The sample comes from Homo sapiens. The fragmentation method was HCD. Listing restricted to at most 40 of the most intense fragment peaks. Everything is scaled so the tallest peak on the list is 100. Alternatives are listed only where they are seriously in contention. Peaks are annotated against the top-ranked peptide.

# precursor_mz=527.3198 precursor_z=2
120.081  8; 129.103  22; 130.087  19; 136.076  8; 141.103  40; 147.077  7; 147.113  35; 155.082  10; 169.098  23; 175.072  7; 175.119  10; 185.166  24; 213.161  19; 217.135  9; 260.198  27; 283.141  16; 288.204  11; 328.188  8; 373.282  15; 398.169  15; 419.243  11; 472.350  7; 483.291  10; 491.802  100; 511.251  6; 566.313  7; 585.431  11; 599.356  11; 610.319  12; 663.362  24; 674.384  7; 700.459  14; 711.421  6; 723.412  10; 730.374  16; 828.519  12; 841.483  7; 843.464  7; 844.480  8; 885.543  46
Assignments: 129.103 [y1-H2O]; 130.087 [y1-NH3]; 141.103 [a2]; 147.113 [y1]; 155.082 [int. PG]; 169.098 [b2]; 185.166 [int. LV-CO]; 213.161 [int. LV]; 260.198 [y2]; 283.141 [int. PGQ]; 328.188 [int. DLV]; 373.282 [y3]; 398.169 [int. PGQD]; 472.350 [y4]; 483.291 [y9-NH3++]; 491.802 [y9++]; 511.251 [int. PGQDL]; 585.431 [y5]; 610.319 [int. PGQDLV]; 700.459 [y6]; 828.519 [y7]; 885.543 [y8]
Likeliest peptide: APGQDLVILK [almost certain, 99%]
Formula: C48H84N12O14
Theoretical neutral mass: 1052.6230 Da
Share of listed intensity explained: 74%
Cleavages seen: 9 of 9
Organism: Homo sapiens
Precursor neutral mass: 1052.625 Da